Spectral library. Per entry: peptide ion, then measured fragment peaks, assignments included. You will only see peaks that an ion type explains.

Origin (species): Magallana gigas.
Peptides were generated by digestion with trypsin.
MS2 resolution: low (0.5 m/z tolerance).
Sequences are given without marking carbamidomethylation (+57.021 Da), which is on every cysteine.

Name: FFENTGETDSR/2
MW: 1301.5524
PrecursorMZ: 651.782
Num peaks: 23
262.22 87 y2
267.21 108 a2
295.20 96 b2
424.33 55 b3
478.18 105 y4
538.33 82 b4
621.24 65 b5-H2O
639.44 208 b5
640.35 73 b5 13C
643.02 999 p-H2O^2
664.33 210 y6
665.32 48 y6 13C
765.38 106 y7
766.40 43 y7 13C
808.41 33 b7-NH3
879.38 181 y8
880.44 48 y8 13C
991.40 58 y9-NH3
1008.42 259 y9
1009.43 102 y9 13C
1024.45 41 b9-NH3
1041.39 63 b9
1042.47 31 b9 13C
Match probability: 99%

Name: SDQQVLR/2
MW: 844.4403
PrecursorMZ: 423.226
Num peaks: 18
175.13 208 y1
203.04 71 b2
288.28 217 y2
322.35 294 y5^2
387.34 155 y3
414.12 999 p-H2O^2
459.20 63 b4
515.34 199 y4
516.36 46 y4 13C
540.24 34 b5-H2O
541.20 39 b5-NH3
558.25 117 b5
626.39 47 y5-NH3
643.38 214 y5
644.37 73 y5 13C
653.35 37 b6-H2O
671.35 122 b6
672.33 38 b6 13C
Match probability: 99%